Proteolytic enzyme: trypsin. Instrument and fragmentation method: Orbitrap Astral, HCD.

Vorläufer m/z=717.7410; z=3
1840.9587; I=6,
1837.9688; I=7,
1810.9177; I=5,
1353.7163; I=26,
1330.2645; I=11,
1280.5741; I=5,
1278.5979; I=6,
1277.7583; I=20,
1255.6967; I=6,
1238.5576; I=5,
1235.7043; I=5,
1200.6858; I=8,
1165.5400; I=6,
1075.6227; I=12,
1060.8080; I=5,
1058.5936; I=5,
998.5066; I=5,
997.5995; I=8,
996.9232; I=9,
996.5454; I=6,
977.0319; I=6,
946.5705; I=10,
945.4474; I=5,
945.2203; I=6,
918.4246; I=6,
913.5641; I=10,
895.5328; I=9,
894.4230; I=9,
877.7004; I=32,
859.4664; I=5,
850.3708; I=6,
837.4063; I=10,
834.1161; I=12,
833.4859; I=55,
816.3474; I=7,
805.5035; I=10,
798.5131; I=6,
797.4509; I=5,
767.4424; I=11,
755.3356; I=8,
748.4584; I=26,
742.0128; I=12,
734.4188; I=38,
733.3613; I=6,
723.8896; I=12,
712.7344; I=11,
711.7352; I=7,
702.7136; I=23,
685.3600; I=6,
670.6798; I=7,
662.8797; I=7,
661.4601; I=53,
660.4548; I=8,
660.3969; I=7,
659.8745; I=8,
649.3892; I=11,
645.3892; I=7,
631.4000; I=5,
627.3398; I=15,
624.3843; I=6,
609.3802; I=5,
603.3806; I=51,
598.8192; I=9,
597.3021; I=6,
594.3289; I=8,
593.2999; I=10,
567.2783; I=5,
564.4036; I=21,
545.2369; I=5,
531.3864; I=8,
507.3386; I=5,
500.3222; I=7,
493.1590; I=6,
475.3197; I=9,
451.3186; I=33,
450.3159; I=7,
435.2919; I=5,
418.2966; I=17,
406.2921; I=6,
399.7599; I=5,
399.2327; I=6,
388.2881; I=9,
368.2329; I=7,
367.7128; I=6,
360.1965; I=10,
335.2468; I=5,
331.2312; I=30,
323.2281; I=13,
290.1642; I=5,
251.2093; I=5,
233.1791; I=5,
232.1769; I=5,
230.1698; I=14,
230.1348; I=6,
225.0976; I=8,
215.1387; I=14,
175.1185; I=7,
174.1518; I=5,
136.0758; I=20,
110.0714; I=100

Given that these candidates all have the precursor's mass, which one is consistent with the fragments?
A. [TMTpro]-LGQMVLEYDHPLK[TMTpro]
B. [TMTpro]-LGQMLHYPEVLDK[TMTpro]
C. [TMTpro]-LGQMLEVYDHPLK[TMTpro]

[TMTpro]-LGQMVLEYDHPLK[TMTpro] (A). Counting the matched b and y ions gives 15 for A, 5 for B and 12 for C.

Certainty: 0.99
Interpreted peaks: 451.3186 = y1; 564.4036 = y2; 661.4601 = y3; 331.2312 = y3++; 798.5131 = y4; 399.7599 = y4++; 659.8745 = y8++; 418.2966 = b1; 475.3197 = b2; 603.3806 = b3; 734.4188 = b4; 833.4859 = b5; 946.5705 = b6; 1075.6227 = b7; 1353.7163 = b9; 895.5328 = y5-H2O; 594.3289 = y7-H2O++; 1058.5936 = b7-NH3; 711.7352 = parent-H2O+++; 110.0714 = imm. H; 136.0758 = imm. Y